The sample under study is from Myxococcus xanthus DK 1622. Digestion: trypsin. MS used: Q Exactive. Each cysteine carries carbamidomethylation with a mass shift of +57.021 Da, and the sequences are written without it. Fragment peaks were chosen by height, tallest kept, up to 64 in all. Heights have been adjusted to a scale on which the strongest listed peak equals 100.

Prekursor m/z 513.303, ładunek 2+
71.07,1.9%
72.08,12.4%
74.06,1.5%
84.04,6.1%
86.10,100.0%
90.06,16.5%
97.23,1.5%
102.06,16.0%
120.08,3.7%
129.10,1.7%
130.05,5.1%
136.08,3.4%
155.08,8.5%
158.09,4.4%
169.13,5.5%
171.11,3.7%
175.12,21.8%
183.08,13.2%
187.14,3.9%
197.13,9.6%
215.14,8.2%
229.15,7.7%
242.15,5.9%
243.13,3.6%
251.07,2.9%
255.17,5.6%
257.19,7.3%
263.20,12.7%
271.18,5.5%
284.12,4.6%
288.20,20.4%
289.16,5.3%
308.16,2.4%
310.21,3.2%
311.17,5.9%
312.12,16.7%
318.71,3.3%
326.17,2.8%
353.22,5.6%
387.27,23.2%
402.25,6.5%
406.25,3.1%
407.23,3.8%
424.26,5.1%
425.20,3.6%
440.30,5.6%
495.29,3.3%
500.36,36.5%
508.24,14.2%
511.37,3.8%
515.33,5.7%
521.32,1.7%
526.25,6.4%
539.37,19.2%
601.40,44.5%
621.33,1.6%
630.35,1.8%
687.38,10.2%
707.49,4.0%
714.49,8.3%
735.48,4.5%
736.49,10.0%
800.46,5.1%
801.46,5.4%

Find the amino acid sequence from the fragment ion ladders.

The 2+ precursor ion, m/z 513.303, has neutral mass 1024.591 Da.

y ions, from the C-terminus, starting at water plus a proton (19.018):
y1 175.12: +156.10 = R
y2 288.20: +113.08 = L/I
y3 387.27: +99.07 = V
y4 500.36: +113.09 = L/I
y5 601.40: +101.04 = T
y6 714.49: +113.09 = L/I
From the last y ion to the intact peptide (MH+): 311.11 = residues not identified by this step

The b-ion series, read from the N-terminus, with a start of 1.007 (one proton):
b(n) 183.08: +182.07 = residues not identified by this step
b(n) 312.12: +129.04 = E
b(n) 425.20: +113.08 = L/I
b(n) 526.25: +101.05 = T

Sequence with mass gaps: [gap 182.07]ELTLVLR. Leu and Ile weigh the same, so both are written L.

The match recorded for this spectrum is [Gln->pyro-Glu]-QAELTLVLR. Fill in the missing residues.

[Gln->pyro-Glu]-QA weighs 182.069, for the gap of 182.07.
Its calculated mass is 1024.592 Da, and the precursor gives 1024.591.

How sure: 99%
Peak identities: 175.12 y1, 288.20 y2, 387.27 y3, 500.36 y4, 601.40 y5, 714.49 y6, 183.08 b2, 312.12 b3, 425.20 b4, 526.25 b5, 158.09 y1-NH3, 271.18 y2-NH3, 508.24 b5-H2O, 621.33 b6-H2O, 84.04 a1, 155.08 a2, 284.12 a3, 187.14 int. LT-CO, 197.13 int. LT-H2O, 215.14 int. LT, 243.13 int. EL, 72.08 imm. V, 74.06 imm. T, 86.10 imm. L/I, 102.06 imm. E